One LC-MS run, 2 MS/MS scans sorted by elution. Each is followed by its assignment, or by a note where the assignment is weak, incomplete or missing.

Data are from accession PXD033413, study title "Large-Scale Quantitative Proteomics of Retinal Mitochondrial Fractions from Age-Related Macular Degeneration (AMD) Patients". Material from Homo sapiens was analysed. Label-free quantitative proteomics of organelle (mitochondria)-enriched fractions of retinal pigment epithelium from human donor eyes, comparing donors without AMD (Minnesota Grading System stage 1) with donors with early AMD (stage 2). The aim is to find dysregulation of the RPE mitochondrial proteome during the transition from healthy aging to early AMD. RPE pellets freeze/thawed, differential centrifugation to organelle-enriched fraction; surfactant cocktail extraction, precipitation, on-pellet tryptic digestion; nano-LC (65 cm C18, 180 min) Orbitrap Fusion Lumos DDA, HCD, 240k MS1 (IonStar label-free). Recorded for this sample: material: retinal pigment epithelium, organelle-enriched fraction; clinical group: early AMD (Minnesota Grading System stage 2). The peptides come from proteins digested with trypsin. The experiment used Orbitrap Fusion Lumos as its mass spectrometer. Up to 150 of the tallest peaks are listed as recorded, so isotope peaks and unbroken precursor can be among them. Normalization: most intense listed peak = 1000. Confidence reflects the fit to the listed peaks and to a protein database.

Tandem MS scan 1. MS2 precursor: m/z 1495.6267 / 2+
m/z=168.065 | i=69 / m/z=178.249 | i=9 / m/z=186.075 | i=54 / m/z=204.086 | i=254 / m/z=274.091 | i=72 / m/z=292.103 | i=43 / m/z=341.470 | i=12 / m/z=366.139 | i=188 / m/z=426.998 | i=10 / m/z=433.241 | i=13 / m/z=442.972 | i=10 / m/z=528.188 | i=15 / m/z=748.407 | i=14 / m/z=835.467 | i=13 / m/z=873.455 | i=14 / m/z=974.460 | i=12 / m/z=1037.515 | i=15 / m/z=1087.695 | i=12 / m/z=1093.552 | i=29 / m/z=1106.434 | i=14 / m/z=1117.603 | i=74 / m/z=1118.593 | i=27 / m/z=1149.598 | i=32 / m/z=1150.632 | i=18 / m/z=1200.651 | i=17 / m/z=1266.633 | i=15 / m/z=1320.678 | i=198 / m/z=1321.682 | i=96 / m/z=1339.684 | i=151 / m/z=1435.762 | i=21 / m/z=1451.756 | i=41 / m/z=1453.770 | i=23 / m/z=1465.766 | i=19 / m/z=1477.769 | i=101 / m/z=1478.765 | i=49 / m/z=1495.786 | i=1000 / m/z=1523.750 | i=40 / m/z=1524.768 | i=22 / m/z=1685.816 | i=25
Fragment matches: nothing assigned
Peptide candidates: unassigned

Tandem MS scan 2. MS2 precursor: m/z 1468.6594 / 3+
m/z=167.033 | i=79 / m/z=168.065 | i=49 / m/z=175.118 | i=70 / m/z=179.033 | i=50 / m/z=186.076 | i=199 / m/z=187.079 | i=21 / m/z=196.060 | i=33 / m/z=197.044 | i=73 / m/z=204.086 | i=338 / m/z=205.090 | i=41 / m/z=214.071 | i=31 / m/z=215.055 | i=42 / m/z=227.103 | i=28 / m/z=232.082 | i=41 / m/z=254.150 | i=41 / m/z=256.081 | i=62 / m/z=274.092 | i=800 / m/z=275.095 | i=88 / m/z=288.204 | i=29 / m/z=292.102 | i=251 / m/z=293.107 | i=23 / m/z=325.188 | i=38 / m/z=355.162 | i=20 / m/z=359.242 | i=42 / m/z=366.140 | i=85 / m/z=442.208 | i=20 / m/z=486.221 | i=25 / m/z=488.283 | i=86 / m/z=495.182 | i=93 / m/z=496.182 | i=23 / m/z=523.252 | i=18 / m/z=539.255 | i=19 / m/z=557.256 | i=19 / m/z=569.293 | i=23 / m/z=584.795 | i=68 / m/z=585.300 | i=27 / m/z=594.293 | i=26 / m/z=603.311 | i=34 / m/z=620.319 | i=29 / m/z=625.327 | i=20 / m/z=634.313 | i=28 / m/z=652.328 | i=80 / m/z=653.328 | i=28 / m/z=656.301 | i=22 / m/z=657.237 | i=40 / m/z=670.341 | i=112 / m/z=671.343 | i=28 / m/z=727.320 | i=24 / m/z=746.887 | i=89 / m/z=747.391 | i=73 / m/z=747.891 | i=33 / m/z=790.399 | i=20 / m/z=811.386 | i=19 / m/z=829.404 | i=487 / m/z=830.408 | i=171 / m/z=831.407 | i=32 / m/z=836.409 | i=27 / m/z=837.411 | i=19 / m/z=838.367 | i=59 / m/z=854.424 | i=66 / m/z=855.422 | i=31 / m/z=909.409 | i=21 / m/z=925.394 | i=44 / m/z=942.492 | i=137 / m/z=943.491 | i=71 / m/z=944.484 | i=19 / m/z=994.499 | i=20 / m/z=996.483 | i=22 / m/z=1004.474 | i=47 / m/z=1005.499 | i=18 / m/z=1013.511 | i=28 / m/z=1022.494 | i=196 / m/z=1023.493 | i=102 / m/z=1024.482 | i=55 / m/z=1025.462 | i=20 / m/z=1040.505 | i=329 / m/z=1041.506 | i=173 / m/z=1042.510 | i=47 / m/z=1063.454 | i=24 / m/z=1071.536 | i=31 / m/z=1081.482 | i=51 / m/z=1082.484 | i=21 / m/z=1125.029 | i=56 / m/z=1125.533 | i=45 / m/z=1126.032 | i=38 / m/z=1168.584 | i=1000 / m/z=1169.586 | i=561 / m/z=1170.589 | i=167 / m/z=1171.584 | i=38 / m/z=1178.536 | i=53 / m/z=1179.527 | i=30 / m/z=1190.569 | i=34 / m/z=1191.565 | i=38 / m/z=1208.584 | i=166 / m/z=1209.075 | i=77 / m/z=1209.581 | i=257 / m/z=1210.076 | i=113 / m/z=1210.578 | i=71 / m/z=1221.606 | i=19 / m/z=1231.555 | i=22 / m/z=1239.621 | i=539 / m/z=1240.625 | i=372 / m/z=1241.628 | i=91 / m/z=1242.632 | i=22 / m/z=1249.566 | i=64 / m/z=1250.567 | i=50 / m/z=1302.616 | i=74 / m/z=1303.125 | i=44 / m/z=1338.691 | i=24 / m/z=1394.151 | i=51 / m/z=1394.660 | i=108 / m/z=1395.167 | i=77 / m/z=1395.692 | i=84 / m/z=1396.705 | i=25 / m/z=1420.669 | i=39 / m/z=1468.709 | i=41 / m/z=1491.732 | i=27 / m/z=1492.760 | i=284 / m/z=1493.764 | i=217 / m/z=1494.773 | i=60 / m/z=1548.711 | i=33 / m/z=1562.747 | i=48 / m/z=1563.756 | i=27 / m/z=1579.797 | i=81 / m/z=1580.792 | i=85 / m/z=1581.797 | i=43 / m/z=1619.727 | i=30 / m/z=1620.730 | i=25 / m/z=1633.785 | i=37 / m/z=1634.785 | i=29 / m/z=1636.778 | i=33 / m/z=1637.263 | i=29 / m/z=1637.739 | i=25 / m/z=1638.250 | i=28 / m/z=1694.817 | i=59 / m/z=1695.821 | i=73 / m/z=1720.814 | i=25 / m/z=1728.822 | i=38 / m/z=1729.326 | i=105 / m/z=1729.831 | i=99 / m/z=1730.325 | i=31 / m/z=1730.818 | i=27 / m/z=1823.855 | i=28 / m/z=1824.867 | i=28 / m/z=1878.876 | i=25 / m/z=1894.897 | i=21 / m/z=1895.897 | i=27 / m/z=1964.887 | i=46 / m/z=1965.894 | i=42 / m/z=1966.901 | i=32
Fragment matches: 1168.584 [y10] | 274.092 [NeuAc-H2O oxonium] | 1169.586 [y10 isotope] | 1239.621 [y11] | 829.404 [y7] | 1240.625 [y11 isotope] | 204.086 [HexNAc oxonium] | 1040.505 [b10] | 1492.760 [y14] | 292.102 [NeuAc oxonium] | 1493.764 [y14 isotope] | 186.076 [HexNAc-H2O oxonium] | 1022.494 [b10-H2O] | 1041.506 [b10 isotope] | 830.408 [y7 isotope] | 1170.589 [y10 2nd isotope] | 1208.584 [b12] | 942.492 [y8] | 670.341 [b7] | 1394.660 [y27²⁺ isotope] | 1729.326 [Y0²⁺ isotope] | 1023.493 [b10-H2O isotope] | 1729.831 [Y0²⁺ 2nd isotope] | 1241.628 [y11 2nd isotope] | 746.887 [y14²⁺] | 275.095 [NeuAc-H2O oxonium isotope] | 488.283 [y4] | 1580.792 [y15 isotope] | 366.140 [HexHexNAc oxonium] | 1395.692 [y13] | 1579.797 [y15] | 652.328 [b7-H2O] | 1395.167 [y27²⁺ 2nd isotope] | 747.391 [y14²⁺ isotope] | 1695.821 [y16 isotope] | 943.491 [y8 isotope] | 175.118 [y1] | 584.795 [y10²⁺] | 854.424 [b9] | 1494.773 [y14 2nd isotope] | 1694.817 [y16] | 1125.029 [y22²⁺] | 1394.151 [y27²⁺] | 168.065 [HexNAc-2H2O oxonium] | 1562.747 [b16] | 1042.510 [b10 2nd isotope] | 1964.887 [b20] | 1125.533 [y22²⁺ isotope] | 1581.797 [y15 2nd isotope] | 359.242 [y3] | 1965.894 [b20 isotope] | 254.150 [int PGV] | 205.090 [HexNAc oxonium isotope] | 657.237 [HexHexNAcNeuAc oxonium] | 1420.669 [b14] | 1126.032 [y22²⁺ 2nd isotope] | 1171.584 [y10 3rd isotope] | 1728.822 [Y0²⁺] | 325.188 [int PGVA] | 1191.565 [b12-H2O isotope] | 1633.785 [b17] | 603.311 [y5] | 1190.569 [b12-H2O] | 1636.778 [y32²⁺] | 747.891 [y14²⁺ 2nd isotope] | 831.407 [y7 2nd isotope] | 1966.901 [b20 2nd isotope] | 1730.325 [Y0²⁺ 3rd isotope] | 855.422 [b9 isotope] | 1071.536 [y9] | 620.319 [y11²⁺] | 288.204 [y2] | 1634.785 [b17 isotope] | 227.103 [int PE] | 671.343 [b7 isotope] | 1823.855 [y17] | 1824.867 [y17 isotope] | 653.328 [b7-H2O isotope] | 836.409 [b9-H2O] | 1895.897 [y18 isotope] | 585.300 [y10²⁺ isotope] | 1491.732 [b15] | 1563.756 [b16 isotope] | 1396.705 [y13 isotope] | 1338.691 [y12] | 569.293 [b6] | 293.107 [NeuAc oxonium isotope] | 1242.632 [y11 3rd isotope] | 1894.897 [y18] | 187.079 [HexNAc-H2O oxonium isotope] | 790.399 [y15²⁺] | 442.208 [int SWPA] | 355.162 [int APDA] | 811.386 [y7-H2O] | 1221.606 [y11-H2O] | 837.411 [b9-H2O isotope] | 523.252 [int PAPDAA]
Peptide candidates: {"AIGPTETPSWPAPDAAAEDSPGVAPELPEDEAIR and O-linked sugar of composition HexNAc1Hex1NeuAc2 (+947.323 Da), position not fixed by the fragments": "90%"}